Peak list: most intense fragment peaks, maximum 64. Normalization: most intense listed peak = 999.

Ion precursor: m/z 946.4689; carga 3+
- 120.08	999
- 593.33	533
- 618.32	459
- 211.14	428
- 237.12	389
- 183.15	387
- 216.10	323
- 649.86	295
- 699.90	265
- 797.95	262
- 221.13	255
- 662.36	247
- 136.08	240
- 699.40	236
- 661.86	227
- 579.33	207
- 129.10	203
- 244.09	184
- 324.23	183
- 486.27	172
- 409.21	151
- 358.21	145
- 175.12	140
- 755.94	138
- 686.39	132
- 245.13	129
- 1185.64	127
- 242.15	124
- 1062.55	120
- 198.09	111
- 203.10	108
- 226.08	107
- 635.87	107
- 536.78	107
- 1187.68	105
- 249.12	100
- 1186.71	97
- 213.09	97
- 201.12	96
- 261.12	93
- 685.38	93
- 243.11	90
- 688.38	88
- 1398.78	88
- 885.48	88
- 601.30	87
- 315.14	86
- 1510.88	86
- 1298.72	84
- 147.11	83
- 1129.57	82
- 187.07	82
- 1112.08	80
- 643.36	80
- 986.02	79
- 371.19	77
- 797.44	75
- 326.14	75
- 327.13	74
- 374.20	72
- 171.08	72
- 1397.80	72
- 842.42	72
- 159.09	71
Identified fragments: 237.12 [y2], 211.14 [b2], 324.23 [b3], 1185.64 [b11], 593.33 [b11(2+)], 1298.72 [b12], 649.86 [b12(2+)], 1397.80 [b13], 699.40 [b13(2+)], 1510.88 [b14], 755.94 [b14(2+)], 885.48 [b17(2+)], 986.02 [b19(2+)], 1129.57 [b22(2+)], 183.15 [a2], 120.08 [Imm-F], 699.90 [b13(2+) M+1]
Top hit: LPLPLGRDEGHIVLSGDSNTADQNTFA
Posterior probability: 90%
Next best: none in contention
Modified residues: none
Mass error: -5.0 ppm
Intensity explained: 42%
Bonds covered: 10 of 26
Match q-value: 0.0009
Species: Mus musculus
Measured neutral mass: 2836.385 Da
Termini: one end was not made by the enzyme

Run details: The sample material stems from Mus musculus. Experimental condition: material: kidney mitochondrial membranes; genotype: wild type; health: healthy; time: age 4-5 weeks. Protease used: trypsin. Mass spectrometer: Q Exactive HF. Fragmentation method: HCD.